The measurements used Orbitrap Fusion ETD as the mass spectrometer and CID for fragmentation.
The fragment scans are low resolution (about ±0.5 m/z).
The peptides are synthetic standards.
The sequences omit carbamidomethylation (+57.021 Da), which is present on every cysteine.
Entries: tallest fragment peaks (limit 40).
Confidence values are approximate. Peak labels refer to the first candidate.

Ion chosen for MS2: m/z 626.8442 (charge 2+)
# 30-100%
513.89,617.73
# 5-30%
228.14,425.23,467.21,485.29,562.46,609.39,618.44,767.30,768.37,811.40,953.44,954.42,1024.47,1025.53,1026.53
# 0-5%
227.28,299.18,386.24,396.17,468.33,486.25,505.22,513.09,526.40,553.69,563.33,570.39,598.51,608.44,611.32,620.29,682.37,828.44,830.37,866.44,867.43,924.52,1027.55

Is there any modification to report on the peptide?
No, none to report.

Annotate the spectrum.
y5 (611.32) | y6 (682.37) | y8 (924.52) | y9 (1025.53) | b2 (228.14) | b7 (828.44) | prec-H2O++ (617.73)

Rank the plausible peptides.
VQTLEAWVIHG
Chance of being right: 0.99

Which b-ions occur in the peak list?
b2 and b7.